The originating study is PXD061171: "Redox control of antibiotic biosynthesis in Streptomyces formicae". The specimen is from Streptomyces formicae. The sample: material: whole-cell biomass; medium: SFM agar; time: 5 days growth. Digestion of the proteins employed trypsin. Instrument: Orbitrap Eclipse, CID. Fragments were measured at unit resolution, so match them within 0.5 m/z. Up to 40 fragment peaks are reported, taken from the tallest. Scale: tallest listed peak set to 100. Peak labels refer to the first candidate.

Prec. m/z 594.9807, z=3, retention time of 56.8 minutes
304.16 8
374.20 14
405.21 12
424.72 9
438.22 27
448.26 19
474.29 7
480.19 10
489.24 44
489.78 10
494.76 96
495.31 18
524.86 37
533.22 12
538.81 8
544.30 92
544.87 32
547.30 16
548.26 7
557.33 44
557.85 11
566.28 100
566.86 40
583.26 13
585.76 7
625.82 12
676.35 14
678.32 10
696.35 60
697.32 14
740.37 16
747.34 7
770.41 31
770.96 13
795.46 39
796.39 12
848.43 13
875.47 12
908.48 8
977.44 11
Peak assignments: 494.76 [b6++]; 544.30 [b7++]; 696.35 [y5]; 795.46 [y6]; 438.22 [b5++]; 740.37 [b10++]; 547.30 [b2]; 697.32 [y5 iso1]; 374.20 [b4++]; 583.26 [y9++]; 796.39 [y6 iso1]; 533.22 [y4]; 405.21 [y3]; 875.47 [b5]; 625.82 [b8++]; 678.32 [y5-H2O]; 304.16 [y2]; 908.48 [y7]; 548.26 [b2 iso1]; 747.34 [b4]
Interpretation: [TMTpro]-NQAEQLVYQTER (99%)
Modified residues: a TMTpro tag on the N-terminus
Elemental formula: C70[13C]7H124N20[15N]2O26
Calculated monoisotopic mass: 1781.9233 Da
Mass error: -1.7 ppm
Matched intensity: 51%
Backbone bonds with an ion: 9 of 11
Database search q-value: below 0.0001
Organism: Streptomyces formicae
Precursor neutral mass: 1781.920 Da
Stretches of unproven order: N1-Q2, E11-R12